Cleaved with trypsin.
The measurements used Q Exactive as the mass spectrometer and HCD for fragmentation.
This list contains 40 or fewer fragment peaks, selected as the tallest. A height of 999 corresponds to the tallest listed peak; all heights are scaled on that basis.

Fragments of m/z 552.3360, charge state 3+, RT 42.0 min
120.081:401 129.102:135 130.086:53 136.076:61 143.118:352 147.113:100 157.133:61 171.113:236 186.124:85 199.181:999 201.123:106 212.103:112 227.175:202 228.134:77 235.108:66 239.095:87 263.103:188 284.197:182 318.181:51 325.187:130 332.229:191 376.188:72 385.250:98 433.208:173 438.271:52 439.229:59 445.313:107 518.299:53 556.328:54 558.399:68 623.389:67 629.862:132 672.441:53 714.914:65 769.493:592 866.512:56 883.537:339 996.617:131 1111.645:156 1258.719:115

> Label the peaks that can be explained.
120.08 Imm-F; 129.10 y1-H2O; 130.09 y1-NH3; 143.12 IG-CO internal; 147.11 y1; 171.11 IG internal; 186.12 GK internal; 199.18 a2; 212.10 NP internal; 227.18 b2; 228.13 IN internal; 235.11 FD-CO internal; 263.10 FD internal; 284.20 b3; 318.18 GIF internal; 325.19 INP internal; 332.23 y3; 376.19 IFD internal; 385.25 y7++; 433.21 GIFD internal; 438.27 PNLI internal; 439.23 INPN internal; 445.31 y4; 556.33 y10++; 558.40 y5; 623.39 PNLIGK internal; 629.86 y11++; 672.44 y6; 714.91 y13++; 769.49 y7; 866.51 y8-NH3; 883.54 y8; 996.62 y9; 1111.65 y10; 1258.72 y11

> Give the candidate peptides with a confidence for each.
1. LIGIFDINPNLIGKK [near certain, 99%]

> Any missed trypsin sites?
missed=1; after K14.